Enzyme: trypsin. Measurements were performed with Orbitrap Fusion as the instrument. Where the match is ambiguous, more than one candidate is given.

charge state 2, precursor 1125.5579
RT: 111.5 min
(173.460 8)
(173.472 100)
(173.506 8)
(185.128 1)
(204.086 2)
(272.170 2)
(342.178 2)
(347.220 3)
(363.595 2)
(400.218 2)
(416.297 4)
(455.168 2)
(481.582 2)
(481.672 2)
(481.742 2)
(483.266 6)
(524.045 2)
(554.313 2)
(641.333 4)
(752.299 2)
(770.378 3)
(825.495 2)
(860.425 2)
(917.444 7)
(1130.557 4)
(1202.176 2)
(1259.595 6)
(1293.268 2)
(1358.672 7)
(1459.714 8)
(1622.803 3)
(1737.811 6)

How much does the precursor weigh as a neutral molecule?
2249.101 Da = 2 × (m/z − 1.00728).

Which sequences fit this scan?
ALGSAIDYTVENVFESAPNPR
Certainty: 99%

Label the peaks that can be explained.
y13: 1459.714
y8: 917.444
y12: 1358.672
y15: 1737.811
y4: 483.266
y11: 1259.595
y6: 641.333
y10: 1130.557
y7: 770.378
b5: 400.218
y2: 272.170
b2: 185.128

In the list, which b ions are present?
b2 and b5.

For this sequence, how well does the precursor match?
Calculation gives m/z 1125.5555, hence an error of +2.1 ppm.